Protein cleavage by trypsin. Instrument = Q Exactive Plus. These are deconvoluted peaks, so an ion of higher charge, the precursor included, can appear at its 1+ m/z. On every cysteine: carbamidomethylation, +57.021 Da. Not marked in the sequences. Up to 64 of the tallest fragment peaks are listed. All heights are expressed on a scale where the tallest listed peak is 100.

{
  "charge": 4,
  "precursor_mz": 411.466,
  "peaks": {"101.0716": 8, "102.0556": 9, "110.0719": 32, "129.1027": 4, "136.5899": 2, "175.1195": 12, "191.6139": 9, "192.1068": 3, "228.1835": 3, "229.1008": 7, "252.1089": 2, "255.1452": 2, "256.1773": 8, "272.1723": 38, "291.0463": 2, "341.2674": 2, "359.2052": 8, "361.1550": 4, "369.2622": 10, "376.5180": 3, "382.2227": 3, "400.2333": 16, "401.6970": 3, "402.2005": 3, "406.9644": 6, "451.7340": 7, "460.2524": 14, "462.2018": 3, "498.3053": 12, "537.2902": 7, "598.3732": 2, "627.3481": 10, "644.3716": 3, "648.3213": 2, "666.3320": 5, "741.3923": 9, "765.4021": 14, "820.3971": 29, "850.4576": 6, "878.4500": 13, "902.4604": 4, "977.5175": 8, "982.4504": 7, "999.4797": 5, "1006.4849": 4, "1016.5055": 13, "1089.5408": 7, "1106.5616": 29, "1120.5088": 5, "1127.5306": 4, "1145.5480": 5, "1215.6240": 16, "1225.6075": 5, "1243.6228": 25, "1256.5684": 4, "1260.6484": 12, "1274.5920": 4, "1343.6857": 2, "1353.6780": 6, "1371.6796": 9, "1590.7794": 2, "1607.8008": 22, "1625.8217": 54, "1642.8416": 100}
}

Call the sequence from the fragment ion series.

From precursor m/z 411.466 and charge 4+, the neutral mass comes to 1641.835 Da.

We read the y series from the C-terminus, starting from water plus a proton (19.018):
y1 175.1195: +156.1017 = R
y2 272.1723: +97.0528 = P
y3 400.2333: +128.0610 = Q
y4 537.2902: +137.0569 = H
y5 666.3320: +129.0418 = E
y6 765.4021: +99.0701 = V
y7 902.4604: +137.0583 = H
y8 1016.5055: +114.0451 = N
y9 1145.5480: +129.0425 = E
y10 1274.5920: +129.0440 = E
From: last y ion; to: whole peptide (MH+); difference: 368.25 = residues left unassigned

b series, read from the N-terminus, beginning at a proton (1.007):
b2 256.1773: +255.1700 = possibly R + V
b3 369.2622: +113.0849 = L/I
b4 498.3053: +129.0431 = E
b5 627.3481: +129.0428 = E
b6 741.3923: +114.0442 = N
b7 878.4500: +137.0577 = H
b8 977.5175: +99.0675 = V
b9 1106.5616: +129.0441 = E
b10 1243.6228: +137.0612 = H
b11 1371.6796: +128.0568 = Q
The last b ion falls 253.15 short of MH+ minus water, which corresponds to possibly P + R

So far the sequence reads [gap 255.1700]LEENHVEHQPR, with masses in place of the unread parts. L is written for L/I.

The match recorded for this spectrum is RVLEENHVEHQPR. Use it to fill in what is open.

Gap 255.1700 -> RV (255.170)
The peptide's calculated mass is 1641.834 Da.

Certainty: 99%
Interpreted peaks: imm. Q = 101.0716 | imm. E = 102.0556 | imm. H = 110.0719 | y2++ = 136.5899 | y1 = 175.1195 | y3-NH3++ = 192.1068 | a2 = 228.1835 | int NH = 252.1089 | y2-NH3 = 255.1452 | b2 = 256.1773 | y2 = 272.1723 | a3 = 341.2674 | b3 = 369.2622 | y3-H2O = 382.2227 | y3 = 400.2333 | prec-H2O++++ = 406.9644 | y7++ = 451.7340 | b4 = 498.3053 | y4 = 537.2902 | b5 = 627.3481 | y5-H2O = 648.3213 | y5 = 666.3320 | b6 = 741.3923 | y6 = 765.4021 | a7 = 850.4576 | b7 = 878.4500 | y7 = 902.4604 | b8 = 977.5175 | y8-NH3 = 999.4797 | y8 = 1016.5055 | b9-NH3 = 1089.5408 | b9 = 1106.5616 | y9-H2O = 1127.5306 | y9 = 1145.5480 | a10 = 1215.6240 | b10-H2O = 1225.6075 | b10 = 1243.6228 | y10 = 1274.5920 | a11 = 1343.6857 | b11-H2O = 1353.6780 | b11 = 1371.6796 | prec = 1642.8416